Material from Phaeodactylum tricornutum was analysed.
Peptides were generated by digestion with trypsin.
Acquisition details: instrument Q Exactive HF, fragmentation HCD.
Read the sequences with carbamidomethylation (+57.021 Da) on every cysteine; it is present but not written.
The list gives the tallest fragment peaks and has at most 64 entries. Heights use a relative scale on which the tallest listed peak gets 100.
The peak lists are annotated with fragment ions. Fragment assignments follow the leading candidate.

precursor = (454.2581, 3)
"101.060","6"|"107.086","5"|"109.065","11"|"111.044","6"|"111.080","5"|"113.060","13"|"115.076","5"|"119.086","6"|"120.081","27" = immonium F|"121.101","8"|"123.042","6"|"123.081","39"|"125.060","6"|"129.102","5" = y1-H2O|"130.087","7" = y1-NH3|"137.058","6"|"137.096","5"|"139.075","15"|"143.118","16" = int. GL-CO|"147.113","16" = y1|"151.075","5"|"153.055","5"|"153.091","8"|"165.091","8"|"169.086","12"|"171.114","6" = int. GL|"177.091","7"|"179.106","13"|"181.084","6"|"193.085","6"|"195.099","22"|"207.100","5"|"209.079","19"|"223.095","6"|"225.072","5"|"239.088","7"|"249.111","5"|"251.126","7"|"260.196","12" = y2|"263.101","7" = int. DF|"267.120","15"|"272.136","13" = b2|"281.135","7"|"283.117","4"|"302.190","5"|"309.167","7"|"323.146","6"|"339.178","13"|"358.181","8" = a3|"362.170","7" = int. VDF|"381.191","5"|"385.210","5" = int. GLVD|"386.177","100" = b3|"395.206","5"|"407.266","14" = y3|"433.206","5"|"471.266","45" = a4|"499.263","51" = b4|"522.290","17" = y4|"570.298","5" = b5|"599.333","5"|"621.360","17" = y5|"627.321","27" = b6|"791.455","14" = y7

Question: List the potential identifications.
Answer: RDNIAGLVDFLK - 99%